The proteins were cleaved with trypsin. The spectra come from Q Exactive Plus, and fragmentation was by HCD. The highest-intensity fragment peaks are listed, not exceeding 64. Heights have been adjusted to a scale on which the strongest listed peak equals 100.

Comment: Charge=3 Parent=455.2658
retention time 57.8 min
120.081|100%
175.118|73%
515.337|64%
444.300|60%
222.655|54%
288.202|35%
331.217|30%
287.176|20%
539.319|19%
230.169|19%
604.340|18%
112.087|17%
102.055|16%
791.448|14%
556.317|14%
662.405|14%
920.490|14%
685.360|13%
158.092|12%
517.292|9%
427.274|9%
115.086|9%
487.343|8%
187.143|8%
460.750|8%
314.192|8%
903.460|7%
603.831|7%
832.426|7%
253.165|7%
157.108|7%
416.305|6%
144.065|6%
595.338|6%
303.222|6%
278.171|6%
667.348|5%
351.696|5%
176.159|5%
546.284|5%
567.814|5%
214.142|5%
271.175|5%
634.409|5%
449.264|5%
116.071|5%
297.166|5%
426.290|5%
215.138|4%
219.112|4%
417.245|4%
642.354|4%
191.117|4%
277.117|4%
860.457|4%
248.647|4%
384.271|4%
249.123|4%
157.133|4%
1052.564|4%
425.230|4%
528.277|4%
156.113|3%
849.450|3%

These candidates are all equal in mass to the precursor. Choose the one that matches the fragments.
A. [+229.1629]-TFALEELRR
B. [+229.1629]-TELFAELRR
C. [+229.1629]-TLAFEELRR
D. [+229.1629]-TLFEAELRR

Answer: C
Ion types: b and y; matched: 11 for A, 9 for B, 15 for C and 10 for D.

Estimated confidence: 99%
Annotated peaks: y1 175.118; y3 2+ 222.655; y4 2+ 287.176; y5 2+ 351.696; y6 849.450; y6 2+ 425.230; y7 2+ 460.750; y8 2+ 517.292; b1 331.217; b2 444.300; b3 515.337; b4 662.405; b5 791.448; b6 920.490; b8 2+ 595.338; y1-H2O 157.108; y1-NH3 158.092; y2-NH3 314.192; y3-NH3 427.274; y3-NH3 2+ 214.142; y4-NH3 556.317; y4-H2O 2+ 278.171; y5-NH3 685.360; y6-NH3 832.426; y7-NH3 903.460; b2-H2O 426.290; a1 303.222; a2 416.305; a3 487.343; a4 634.409; p-H2O 3+ 449.264; internal AF-CO 191.117; internal AF 219.112; internal FE-CO 249.123; internal FE 277.117; internal EELR 528.277; imm. E 102.055; imm. R-NH3 112.087; imm. F 120.081; intact tag 230.169